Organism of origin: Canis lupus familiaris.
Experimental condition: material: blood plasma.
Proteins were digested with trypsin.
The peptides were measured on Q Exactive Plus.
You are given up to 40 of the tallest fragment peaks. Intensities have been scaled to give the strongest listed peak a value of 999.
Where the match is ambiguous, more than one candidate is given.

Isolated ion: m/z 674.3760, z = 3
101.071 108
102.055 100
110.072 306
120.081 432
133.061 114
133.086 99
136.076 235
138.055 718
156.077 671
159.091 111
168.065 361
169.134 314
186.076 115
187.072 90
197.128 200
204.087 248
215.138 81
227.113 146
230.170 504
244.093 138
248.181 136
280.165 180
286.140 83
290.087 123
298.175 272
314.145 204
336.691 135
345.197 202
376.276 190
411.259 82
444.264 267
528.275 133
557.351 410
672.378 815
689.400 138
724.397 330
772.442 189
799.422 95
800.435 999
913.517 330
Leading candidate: [TMT6plex]-DVLDQLVGEVPVTLSAH
Conf.: 0.99
PTMs: a TMT 6/10/11-plex tag on the N-terminus; Monoisotopic mass: 2020.1044 Da; Error: +0.9 ppm; Explained intensity: 69%; Backbone bonds with an ion: 11 of 16; Termini: one end was not made by the enzyme
What each peak is:
101.071  immonium Q
102.055  immonium E
110.072  immonium H
156.077  y1
169.134  internal VP-CO
187.072  internal GE
197.128  internal VP
215.138  internal TL
227.113  y2
230.170  whole tag
244.093  internal DQ
280.165  internal PVT-H2O
286.140  internal VGE
298.175  internal PVT
314.145  y3
345.197  b1
411.259  internal PVTL
444.264  b2
528.275  y5
557.351  b3
672.378  b4
724.397  y7
772.442  a5
800.435  b5
913.517  b6